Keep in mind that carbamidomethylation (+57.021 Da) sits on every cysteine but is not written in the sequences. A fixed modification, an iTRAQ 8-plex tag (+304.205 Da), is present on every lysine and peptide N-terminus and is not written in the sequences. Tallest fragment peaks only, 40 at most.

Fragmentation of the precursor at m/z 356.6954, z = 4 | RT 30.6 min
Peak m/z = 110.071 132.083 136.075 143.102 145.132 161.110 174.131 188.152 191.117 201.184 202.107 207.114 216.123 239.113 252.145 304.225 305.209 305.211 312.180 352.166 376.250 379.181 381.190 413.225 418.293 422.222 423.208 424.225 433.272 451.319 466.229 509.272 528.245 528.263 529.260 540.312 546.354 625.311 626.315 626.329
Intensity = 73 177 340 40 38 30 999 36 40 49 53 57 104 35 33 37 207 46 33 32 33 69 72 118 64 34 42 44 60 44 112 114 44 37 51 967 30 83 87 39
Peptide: LFAYPDTHR
Reliability: very strong
PTMs: only the fixed ones | Error: -2.6 ppm | Share of listed intensity explained: 19% | Backbone bonds with an ion: 5 of 8
Peak labels: 136.08: imm. Y; 413.23: y(3)+; 625.31: y(5)+; 110.07: imm. H; 418.29: b(1)+; 207.11: y(3)++; 305.21: intact tag; 528.25: y(4)+; 312.18: y(2)+

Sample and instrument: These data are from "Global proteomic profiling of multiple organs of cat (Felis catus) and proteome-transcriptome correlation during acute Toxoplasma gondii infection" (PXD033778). This one is from Felis catus. The peptides result from digestion with trypsin. The instrument in this experiment was TripleTOF 5600.